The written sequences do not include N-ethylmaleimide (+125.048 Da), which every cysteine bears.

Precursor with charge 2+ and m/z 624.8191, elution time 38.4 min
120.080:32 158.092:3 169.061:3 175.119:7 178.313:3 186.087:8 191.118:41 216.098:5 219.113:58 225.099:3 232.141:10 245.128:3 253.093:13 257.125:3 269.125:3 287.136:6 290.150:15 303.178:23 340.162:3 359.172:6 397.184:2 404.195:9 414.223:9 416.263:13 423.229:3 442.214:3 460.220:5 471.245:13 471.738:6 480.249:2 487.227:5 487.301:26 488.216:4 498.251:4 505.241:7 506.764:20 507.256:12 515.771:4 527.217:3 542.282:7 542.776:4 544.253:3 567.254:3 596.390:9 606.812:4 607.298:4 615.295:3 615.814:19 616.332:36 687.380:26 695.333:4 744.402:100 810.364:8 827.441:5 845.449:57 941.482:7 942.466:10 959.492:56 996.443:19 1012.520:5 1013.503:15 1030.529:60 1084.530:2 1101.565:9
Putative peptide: FAANTGAQ(+0.98)AIAGR - 0.99
Chemical formula: C53H85N17O18
From protein: Small ribosomal subunit protein uS2 (FGENESH: predicted gene_3.346, A0A061AVR2)
Observed mass: 1247.624 Da
Residues the ladder does not order: A7-Q8
What each peak is:
120.080	immonium F
158.092	y1-NH3
175.119	y1
186.087	internal-AN
191.118	a2
216.098	internal-NT
219.113	b2
232.141	y2
257.125	internal-AAN
269.125	internal-ANT-H2O
287.136	internal-ANT
290.150	b3
303.178	y3
404.195	b4
414.223	y9-H2O++
416.263	y4
423.229	y9++
471.245	y10-H2O++
471.738	y10-NH3++
480.249	y10++
487.227	b5-H2O
487.301	y5
488.216	b5-NH3
505.241	b5
506.764	y11-H2O++
507.256	y11-NH3++
515.771	y11++
542.282	y12-H2O++
542.776	y12-NH3++
544.253	b6-H2O
615.295	b7-H2O
615.814	p-H2O++
687.380	y7
744.402	y8
827.441	y9-H2O
845.449	y9
941.482	y10-H2O
942.466	y10-NH3
959.492	y10
1012.520	y11-H2O
1013.503	y11-NH3
1030.529	y11
1101.565	y12

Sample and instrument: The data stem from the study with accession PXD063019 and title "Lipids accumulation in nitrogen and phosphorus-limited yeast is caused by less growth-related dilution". The study's record names Yarrowia lipolytica and Rhodotorula toruloides. Protein cleavage by trypsin. Fragmentation used: HCD.